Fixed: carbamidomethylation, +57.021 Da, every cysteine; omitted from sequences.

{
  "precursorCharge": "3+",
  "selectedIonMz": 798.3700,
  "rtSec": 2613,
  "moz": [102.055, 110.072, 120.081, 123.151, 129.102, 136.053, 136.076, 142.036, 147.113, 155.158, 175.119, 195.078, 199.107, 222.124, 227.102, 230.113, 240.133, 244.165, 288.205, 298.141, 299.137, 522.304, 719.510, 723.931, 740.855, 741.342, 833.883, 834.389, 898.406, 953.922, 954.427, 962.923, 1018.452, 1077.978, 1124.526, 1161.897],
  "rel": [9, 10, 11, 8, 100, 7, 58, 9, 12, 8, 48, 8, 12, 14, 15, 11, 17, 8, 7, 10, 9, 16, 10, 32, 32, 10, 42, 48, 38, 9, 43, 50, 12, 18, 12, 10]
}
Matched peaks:
175.12 → y1
288.21 → y2
522.30 → y4
1124.53 → y9
740.86 → y12²⁺
833.88 → y14²⁺
898.41 → y15²⁺
962.92 → y16²⁺
240.13 → b2
953.92 → y16-H2O²⁺
954.43 → y16-NH3²⁺
1018.45 → y17-NH3²⁺
222.12 → b2-H2O
230.11 → int. TQ
102.06 → Imm-E
136.08 → Imm-Y
834.39 → y14²⁺ M+1
Proposed sequence: [Gln->pyro-Glu]-QKTQEEGEERAESEQEAYLR (90%)
Monoisotopic mass: 2392.0779 Da
Mass error: +4.3 ppm
Explained intensity: 60%
Protein match: Diablo IAP-binding mitochondrial protein (DIABLO, Q9NR28)
Organism: Homo sapiens

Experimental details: The sample was obtained from Homo sapiens. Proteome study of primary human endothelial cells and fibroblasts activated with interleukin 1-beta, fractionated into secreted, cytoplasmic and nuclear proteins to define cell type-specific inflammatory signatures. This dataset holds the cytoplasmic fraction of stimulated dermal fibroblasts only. The sample: material: primary fibroblasts; treatment: interleukin 1-beta; extract: cytoplasmic fraction; method: Q Exactive, data-dependent, label-free. Digestion protease: trypsin. Fragment ions were generated by HCD.